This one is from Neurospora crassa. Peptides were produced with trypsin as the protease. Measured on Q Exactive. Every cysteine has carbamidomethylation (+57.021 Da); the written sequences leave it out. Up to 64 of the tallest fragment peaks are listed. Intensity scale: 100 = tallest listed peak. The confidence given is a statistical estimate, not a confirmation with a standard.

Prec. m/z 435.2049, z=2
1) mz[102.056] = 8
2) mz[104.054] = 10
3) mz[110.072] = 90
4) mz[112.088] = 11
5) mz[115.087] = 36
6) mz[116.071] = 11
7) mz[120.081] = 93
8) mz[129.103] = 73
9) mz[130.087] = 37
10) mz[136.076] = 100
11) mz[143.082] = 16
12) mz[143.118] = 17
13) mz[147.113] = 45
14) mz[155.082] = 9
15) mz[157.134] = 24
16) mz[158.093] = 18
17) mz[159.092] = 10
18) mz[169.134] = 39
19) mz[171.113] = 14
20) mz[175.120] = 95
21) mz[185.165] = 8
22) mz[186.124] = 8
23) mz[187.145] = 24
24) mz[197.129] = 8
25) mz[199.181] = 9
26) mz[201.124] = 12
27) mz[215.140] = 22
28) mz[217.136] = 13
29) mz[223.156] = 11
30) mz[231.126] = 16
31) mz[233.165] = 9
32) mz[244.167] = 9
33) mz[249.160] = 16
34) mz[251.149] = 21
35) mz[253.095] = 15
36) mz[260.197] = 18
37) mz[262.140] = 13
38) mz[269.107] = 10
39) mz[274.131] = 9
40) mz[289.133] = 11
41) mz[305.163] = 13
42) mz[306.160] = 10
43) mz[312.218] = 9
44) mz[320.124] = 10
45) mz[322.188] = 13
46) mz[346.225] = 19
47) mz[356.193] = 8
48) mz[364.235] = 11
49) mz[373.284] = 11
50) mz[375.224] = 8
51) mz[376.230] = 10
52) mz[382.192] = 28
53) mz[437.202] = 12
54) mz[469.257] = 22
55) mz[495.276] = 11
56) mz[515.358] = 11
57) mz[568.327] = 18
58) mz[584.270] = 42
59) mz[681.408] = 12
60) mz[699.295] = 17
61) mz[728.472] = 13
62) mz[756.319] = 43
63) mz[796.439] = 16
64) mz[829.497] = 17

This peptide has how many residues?
The peptide is 7 residues long.

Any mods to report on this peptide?
No reportable modification.

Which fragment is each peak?
y1 +R at 175.120; y2 +M at 306.160; y3 +M at 437.202; y4 +F at 584.270; y5 +D at 699.295; y6 +G at 756.319; b2 +LG at 171.113; y1-NH3 at 158.093; y2-NH3 at 289.133; a2 at 143.118; GDF internal at 320.124; Imm-M at 104.054; Imm-R-NH3 at 112.088; Imm-F at 120.081

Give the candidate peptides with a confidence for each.
LGDFMMR
Estimated probability: 0.99
Other contenders: none found

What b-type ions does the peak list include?
b2.

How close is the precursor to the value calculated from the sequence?
+2.0 ppm, based on a calculated m/z of 435.2040.

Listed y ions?
y1, y2, y3, y4, y5 and y6.